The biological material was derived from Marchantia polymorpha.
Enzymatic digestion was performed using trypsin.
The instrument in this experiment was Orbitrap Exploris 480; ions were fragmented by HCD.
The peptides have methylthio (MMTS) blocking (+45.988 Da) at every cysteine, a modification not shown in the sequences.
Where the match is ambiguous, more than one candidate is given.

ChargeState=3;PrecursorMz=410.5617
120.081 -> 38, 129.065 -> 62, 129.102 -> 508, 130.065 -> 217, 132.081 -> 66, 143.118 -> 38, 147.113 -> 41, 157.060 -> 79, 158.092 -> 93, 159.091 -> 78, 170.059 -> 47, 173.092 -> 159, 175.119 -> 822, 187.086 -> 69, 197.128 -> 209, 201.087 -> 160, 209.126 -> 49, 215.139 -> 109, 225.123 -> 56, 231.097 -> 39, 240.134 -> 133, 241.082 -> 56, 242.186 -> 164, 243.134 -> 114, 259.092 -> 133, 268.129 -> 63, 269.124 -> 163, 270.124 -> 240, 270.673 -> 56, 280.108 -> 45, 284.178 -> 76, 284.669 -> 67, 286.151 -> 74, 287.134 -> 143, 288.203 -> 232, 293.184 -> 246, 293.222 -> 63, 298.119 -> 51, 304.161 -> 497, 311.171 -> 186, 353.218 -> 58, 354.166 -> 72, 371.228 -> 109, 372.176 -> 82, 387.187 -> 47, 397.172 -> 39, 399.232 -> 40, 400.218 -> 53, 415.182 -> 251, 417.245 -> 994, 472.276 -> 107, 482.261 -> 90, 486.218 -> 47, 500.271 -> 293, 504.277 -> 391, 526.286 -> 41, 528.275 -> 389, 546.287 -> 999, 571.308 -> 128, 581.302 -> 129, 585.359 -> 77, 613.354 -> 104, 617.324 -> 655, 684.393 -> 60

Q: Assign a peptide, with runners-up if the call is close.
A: LKEEIAEIER, secure

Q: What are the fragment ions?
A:
158.092 y1-NH3
173.092 int AE-CO
175.119 y1
201.087 int AE
209.126 y3^2+
215.139 int EI-CO
225.123 int EI-H2O
231.097 int EE-CO
241.082 int EE-H2O
242.186 b2
243.134 int EI
259.092 int EE
286.151 y2-H2O
287.134 y2-NH3
304.161 y2
353.218 b3-H2O
354.166 int EEI-H2O
371.228 b3
372.176 int EEI
387.187 int KEE
399.232 y3-H2O
400.218 y3-NH3
417.245 y3
472.276 a4
482.261 b4-H2O
500.271 b4
528.275 y4-H2O
546.287 y4
585.359 a5
613.354 b5
617.324 y5
684.393 b6